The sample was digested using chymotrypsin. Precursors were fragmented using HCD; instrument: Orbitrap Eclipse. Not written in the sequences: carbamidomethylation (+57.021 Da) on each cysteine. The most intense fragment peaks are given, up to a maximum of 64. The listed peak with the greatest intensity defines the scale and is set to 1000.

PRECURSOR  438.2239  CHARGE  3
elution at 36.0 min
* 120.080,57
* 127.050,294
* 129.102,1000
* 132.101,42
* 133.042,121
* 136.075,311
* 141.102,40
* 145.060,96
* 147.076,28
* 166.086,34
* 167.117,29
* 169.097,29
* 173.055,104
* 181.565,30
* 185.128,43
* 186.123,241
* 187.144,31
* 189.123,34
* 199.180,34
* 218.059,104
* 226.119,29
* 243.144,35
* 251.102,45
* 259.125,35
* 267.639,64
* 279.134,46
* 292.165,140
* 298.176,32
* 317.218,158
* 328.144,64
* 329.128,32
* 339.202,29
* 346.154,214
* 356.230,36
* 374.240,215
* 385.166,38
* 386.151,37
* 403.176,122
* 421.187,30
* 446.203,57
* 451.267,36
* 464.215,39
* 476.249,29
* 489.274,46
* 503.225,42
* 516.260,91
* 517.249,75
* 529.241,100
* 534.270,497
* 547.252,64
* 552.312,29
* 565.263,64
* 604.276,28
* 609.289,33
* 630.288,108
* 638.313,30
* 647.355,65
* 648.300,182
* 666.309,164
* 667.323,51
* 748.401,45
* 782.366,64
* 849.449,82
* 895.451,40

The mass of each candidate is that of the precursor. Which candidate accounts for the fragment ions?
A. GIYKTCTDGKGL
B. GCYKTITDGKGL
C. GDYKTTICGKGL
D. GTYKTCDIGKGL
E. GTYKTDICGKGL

C, which is GDYKTTICGKGL.

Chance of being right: 99%
Ion assignments:
132.10 → y1+
189.12 → y2+
317.22 → y3+
374.24 → y4+
534.27 → y5+
267.64 → y5++
647.36 → y6+
748.40 → y7+
849.45 → y8+
489.27 → y9++
173.06 → b2+
464.22 → b4+
565.26 → b5+
666.31 → b6+
356.23 → y4-H2O+
517.25 → y5-NH3+
259.13 → y5-NH3++
446.20 → b4-H2O+
547.25 → b5-H2O+
648.30 → b6-H2O+
145.06 → a2+
638.31 → a6+
243.14 → int(GKG)
346.15 → int(CGK)
403.18 → int(CGKG)
133.04 → imm C(cam)
136.08 → imm Y